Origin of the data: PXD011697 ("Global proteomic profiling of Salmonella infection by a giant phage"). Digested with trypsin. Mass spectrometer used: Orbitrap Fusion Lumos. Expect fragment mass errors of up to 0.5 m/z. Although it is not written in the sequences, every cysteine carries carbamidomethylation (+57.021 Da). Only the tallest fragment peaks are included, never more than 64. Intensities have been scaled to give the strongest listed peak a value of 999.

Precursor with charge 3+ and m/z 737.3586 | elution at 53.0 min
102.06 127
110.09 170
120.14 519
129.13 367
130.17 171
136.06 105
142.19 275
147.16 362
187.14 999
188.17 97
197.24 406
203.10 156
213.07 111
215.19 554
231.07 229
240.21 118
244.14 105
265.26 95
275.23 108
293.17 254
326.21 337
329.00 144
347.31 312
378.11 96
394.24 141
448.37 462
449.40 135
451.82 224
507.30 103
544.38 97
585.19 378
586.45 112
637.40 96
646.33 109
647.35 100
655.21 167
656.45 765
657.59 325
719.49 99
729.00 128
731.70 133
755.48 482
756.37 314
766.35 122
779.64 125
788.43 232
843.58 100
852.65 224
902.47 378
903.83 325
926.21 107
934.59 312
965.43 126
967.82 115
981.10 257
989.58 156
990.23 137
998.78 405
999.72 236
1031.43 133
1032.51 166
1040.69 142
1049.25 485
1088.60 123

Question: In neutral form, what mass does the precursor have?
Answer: 2209.054 Da [(m/z − 1.00728) × 3].

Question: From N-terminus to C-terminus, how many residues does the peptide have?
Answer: The peptide has 19 residues.

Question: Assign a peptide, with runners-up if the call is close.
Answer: {"ITEYEKDENGEFVAHTSLK": "almost certain"}

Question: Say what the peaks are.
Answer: 147.16 (y1); 347.31 (y3); 448.37 (y4); 585.19 (y5); 293.17 (y5++); 656.45 (y6); 755.48 (y7); 902.47 (y8); 451.82 (y8++); 1088.60 (y10); 852.65 (y15++); 998.78 (y17++); 1049.25 (y18++); 215.19 (b2); 507.30 (b4); 1032.51 (b18++); 129.13 (y1-H2O); 843.58 (y15-H2O++); 326.21 (b3-H2O); 719.49 (b12-H2O++); 187.14 (a2); 731.70 (p-H2O+++); 110.09 (imm. H); 120.14 (imm. F); 136.06 (imm. Y); 449.40 (y4 isotope); 657.59 (y6 isotope)

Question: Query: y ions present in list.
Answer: y1, y3, y4, y5, y6, y7, y8, y10, y15, y17 and y18.